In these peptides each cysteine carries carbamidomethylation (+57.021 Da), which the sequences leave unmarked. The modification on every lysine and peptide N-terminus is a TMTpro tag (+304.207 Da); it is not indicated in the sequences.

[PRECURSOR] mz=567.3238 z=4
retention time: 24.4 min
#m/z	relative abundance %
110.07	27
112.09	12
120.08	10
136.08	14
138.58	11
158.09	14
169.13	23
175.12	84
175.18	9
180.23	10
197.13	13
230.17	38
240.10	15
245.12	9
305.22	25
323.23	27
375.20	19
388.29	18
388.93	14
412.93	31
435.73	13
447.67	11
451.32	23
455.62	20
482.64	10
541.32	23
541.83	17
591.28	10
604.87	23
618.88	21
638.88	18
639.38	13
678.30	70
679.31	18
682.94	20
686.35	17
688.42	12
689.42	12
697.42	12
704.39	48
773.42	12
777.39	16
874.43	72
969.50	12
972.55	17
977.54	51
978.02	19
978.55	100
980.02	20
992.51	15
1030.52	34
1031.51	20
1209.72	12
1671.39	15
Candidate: RLDKDGVPVSSEAER
Confidence in the match: near certain
Elemental formula: C84[13C]14H166N24[15N]4O32 | Theoretical neutral mass: 2265.2574 Da | Bonds covered: 8 of 14 | Taxon: Mus musculus | Neutral mass: 2265.266 Da
Ion assignments: y1 (175.12), y8 (874.43), y6 (678.30), y10 (1030.52), b5^3 (412.93), tag ion (305.22), b5^2 (618.88), y3 (375.20), b6-NH3^2 (638.88), y7 (777.39), y1-NH3 (158.09), imm R-NH3 (112.09), b3 (689.42), b7-NH3^2 (688.42), y5 (591.28)

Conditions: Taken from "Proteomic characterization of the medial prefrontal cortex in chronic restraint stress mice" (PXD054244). The sample is from Mus musculus. Sample details: material: medial prefrontal cortex. Digest: trypsin. Instrument of acquisition: Orbitrap Fusion Lumos.